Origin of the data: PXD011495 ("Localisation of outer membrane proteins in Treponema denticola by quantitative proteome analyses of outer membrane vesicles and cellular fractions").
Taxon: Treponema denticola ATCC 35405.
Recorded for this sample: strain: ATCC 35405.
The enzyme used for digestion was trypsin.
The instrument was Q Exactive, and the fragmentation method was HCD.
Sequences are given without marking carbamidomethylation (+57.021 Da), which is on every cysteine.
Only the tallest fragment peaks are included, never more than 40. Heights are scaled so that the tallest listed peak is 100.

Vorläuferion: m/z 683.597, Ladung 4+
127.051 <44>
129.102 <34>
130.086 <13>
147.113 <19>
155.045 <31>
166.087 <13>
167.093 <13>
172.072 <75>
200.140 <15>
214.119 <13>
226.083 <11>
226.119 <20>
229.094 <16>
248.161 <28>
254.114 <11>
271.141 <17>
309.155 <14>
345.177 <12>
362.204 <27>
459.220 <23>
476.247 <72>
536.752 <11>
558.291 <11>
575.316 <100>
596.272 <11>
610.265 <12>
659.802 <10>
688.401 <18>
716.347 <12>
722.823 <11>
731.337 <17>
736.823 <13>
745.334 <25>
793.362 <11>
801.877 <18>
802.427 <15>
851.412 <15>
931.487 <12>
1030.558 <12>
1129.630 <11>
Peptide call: GNVM[+15.9949]LAHNAENQGHLVVENIVNNTK
Match probability: 99%
Mods: oxidation on M4; Monoisotopic mass: 2730.3508 Da; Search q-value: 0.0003; From protein: Dihydrolipoyl dehydrogenase (lpdA, Q73M80); Observed mass: 2730.359 Da; Order not fixed by the main ion series: G1-N2, M4-H14, E18-N19
Ions assigned:
| m/z | ion |
|---|---|
| 575.32 | y5 |
| 172.07 | b2 |
| 476.25 | y4 |
| 129.10 | y1-H2O |
| 155.05 | b2-NH3 |
| 248.16 | y2 |
| 362.20 | y3 |
| 745.33 | b14++ |
| 459.22 | y4-NH3 |
| 147.11 | y1 |
| 801.88 | b15++ |
| 688.40 | y6 |
| 271.14 | b3 |
| 229.09 | internal NN |
| 851.41 | b16++ |
| 736.82 | b14-NH3++ |
| 130.09 | y1-NH3 |
| 214.12 | internal NV |
| 931.49 | y8 |
| 1030.56 | y9 |
| 345.18 | y3-NH3 |
| 558.29 | y5-NH3 |
| 793.36 | b15-NH3++ |
| 1129.63 | y10 |
| 254.11 | b3-NH3 |